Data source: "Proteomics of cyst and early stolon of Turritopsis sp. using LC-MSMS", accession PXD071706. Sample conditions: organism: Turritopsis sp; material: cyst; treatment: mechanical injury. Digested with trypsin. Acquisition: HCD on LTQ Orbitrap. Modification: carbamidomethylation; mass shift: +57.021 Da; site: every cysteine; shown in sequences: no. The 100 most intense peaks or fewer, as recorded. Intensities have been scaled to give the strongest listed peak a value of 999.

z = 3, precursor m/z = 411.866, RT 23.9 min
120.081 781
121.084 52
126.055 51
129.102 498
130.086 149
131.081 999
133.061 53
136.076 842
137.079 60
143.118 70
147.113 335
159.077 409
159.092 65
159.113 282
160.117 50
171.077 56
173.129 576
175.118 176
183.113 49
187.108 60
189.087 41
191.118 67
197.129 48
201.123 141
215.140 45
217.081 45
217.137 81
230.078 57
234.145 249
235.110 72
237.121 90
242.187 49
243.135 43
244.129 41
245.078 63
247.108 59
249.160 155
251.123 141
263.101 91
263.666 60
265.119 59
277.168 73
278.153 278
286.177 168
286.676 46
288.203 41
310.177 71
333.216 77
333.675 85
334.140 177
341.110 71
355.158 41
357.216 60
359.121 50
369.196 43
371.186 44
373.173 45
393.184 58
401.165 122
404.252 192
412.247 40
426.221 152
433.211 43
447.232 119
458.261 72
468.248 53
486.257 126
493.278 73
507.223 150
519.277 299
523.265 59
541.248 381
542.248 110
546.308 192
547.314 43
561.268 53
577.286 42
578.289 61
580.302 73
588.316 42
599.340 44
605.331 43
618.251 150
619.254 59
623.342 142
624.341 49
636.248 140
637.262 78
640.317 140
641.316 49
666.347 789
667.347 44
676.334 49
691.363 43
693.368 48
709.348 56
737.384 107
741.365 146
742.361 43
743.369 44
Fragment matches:
175.118  y1
369.196  y3
426.221  y4
541.248  y5
640.317  y6
741.365  y7
371.186  y7^2
217.081  b2
189.087  a2
136.076  immonium Y
137.079  immonium Y iso1
542.248  y5 iso1
641.316  y6 iso1
Proposed sequence: ESIYTVDGGHR 50%; ESLYTVDGGHR 50%
The sequence fits with Ile and with Leu.